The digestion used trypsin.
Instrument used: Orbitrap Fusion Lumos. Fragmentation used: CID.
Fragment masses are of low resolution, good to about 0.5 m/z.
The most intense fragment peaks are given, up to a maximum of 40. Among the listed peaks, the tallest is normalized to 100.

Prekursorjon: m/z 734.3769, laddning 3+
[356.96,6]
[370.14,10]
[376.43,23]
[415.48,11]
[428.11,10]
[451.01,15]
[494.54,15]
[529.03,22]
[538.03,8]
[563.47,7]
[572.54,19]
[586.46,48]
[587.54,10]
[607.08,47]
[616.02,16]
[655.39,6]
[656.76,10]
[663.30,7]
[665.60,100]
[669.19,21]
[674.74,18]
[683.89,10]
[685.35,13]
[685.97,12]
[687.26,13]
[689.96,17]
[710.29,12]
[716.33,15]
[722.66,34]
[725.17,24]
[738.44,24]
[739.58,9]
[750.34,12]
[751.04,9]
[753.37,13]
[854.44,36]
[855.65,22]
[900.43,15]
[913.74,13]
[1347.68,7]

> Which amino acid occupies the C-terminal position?
K (lysine).

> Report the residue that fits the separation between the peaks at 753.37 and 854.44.
Observed 101.07, residue mass 101.05, matched to threonine (T).

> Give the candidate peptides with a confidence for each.
(+229.16)-QGQSQAASSSSVTS(+79.97)PIK(+229.16), 98%

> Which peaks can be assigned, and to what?
586.46 → y3 +PIK(+229.16)
753.37 → y4 +S(+79.97)
854.44 → y5 +T
687.26 → y11++
722.66 → y12++ +A
900.43 → b7
494.54 → b8++ +S
538.03 → b9++ +S
1347.68 → b12 +SSV
674.74 → b12++
725.17 → b13++ +T
655.39 → y4-H3PO4
529.03 → b9-H2O++
572.54 → b10-H2O++
616.02 → b11-H2O++
665.60 → b12-H2O++
913.74 → b16++ or y16-H2O++
587.54 → y3 13C

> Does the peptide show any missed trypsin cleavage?
Missed sites: 0.

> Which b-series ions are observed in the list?
b7, b8, b9, b12 and b13.